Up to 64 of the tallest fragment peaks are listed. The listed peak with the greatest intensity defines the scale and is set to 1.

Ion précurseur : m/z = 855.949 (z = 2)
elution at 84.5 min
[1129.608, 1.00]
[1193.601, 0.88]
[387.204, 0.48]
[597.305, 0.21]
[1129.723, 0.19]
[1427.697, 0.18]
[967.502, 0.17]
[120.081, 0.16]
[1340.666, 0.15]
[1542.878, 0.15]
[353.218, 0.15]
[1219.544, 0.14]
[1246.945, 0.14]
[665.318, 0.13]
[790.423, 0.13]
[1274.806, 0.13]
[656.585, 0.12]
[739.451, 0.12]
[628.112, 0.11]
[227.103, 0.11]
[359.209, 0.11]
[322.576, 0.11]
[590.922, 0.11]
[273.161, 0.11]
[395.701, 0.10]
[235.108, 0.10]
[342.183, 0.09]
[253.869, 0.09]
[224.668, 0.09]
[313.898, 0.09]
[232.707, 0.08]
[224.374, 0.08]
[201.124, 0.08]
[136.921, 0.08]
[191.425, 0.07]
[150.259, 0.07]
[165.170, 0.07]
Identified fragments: y7+ 967.502, y9+ +PE 1193.601, y9++ 597.305, y10+ +F 1340.666, y11+ +S 1427.697, y6-CH4SO+ 790.423, b4-H2O+ 353.218, immonium F 120.081
Match: LGISFPEIYQM(ox)QIR 90%
PTMs: oxidation on M11
Share of listed intensity explained: 32%
Bonds covered: 4 of 13
Taxon: Candidatus Thiodictyon
Neutral mass: 1709.883 Da

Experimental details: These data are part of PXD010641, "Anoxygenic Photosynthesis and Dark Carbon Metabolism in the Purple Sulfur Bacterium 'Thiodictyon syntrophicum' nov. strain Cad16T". Sample species: Candidatus Thiodictyon syntrophicum str. Cad16. Protease used: trypsin. Tandem mass spectra were obtained on Q Exactive by means of HCD fragmentation.